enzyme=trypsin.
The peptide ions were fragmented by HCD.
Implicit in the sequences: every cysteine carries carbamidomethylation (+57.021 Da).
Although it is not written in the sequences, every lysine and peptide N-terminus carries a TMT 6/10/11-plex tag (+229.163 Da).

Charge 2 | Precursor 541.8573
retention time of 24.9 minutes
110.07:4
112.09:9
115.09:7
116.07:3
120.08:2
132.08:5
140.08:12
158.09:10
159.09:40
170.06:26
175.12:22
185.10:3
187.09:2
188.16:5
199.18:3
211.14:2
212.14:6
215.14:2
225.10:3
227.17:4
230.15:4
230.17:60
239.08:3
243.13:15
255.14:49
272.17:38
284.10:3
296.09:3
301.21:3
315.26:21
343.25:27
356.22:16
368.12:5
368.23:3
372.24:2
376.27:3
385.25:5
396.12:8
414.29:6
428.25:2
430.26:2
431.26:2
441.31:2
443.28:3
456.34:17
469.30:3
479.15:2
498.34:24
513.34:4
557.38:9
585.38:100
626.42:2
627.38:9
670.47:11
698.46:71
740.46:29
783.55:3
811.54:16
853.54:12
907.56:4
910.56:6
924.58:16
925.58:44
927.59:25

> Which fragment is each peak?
{"b3": 585.38, "b4": 698.46, "whole tag": 230.17, "y2-17": 255.14, "y2": 272.17, "y6": 740.46, "b1": 343.25, "y4": 498.34, "y1": 175.12, "a1": 315.26, "b2": 456.34, "b5": 811.54, "int. LEL": 356.22, "int. LE": 243.13, "a4": 670.47, "y1-17": 158.09, "y5": 627.38, "a3": 557.38, "imm. R-17": 112.09, "y3": 385.25, "int. LI": 227.17, "a5": 783.55, "y3-17": 368.23, "int. LI-28": 199.18, "int. LELI": 469.30, "int. IP": 211.14, "int. LE-28": 215.14}

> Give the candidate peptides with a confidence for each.
ILELIPR
Assignment confidence: 0.85
Lower-ranked matches: LLELLPR 0.05; ILELLPR 0.05
The I/L forms fit the peaks equally well.

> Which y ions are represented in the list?
y1, y2, y3, y4, y5 and y6.

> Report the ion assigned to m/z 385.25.
At m/z 385.25: y3, corresponding to the last 3 residues (IPR), charge 1+.

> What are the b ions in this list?
b1, b2, b3, b4 and b5.